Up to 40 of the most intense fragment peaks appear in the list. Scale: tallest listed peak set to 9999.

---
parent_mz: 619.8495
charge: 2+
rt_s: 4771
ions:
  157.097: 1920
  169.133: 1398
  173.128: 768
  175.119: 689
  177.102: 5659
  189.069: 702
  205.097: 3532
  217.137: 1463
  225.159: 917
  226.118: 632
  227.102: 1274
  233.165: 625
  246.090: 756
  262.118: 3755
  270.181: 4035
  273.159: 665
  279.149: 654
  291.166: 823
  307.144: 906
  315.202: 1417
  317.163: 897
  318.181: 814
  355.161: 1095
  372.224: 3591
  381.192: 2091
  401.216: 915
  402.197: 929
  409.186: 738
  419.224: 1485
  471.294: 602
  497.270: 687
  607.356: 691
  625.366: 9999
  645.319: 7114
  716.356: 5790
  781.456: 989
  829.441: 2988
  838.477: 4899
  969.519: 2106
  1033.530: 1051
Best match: GVLMGGVPGVGPAK (high, 99%)
Mass error: -0.7 ppm | Explained intensity: 38% | Cleavages seen: 8 of 13 | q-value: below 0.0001 | Protein match: Alanine dehydrogenase (ald, Q5LX18) | Location: 157-170 | Organism: Ruegeria pomeroyi | Neutral mass: 1237.684 Da
Assignments:
157.097  b2
226.118  internal GPA
246.090  internal MGG
270.181  b3
315.202  y3
372.224  y4
471.294  y5
625.366  y7
781.456  y9
838.477  y10
969.519  y11

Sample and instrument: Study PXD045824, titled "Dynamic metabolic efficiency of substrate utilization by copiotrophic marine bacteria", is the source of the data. The study covers Alteromonas macleodii and Ruegeria pomeroyi DSS-3. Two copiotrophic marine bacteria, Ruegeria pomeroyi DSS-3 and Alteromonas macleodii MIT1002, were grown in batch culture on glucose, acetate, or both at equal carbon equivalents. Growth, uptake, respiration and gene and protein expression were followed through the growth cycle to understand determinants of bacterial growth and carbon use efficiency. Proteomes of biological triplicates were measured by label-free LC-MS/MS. The proteins were cleaved with trypsin. The mass spectrometer used for acquisition was Orbitrap Fusion.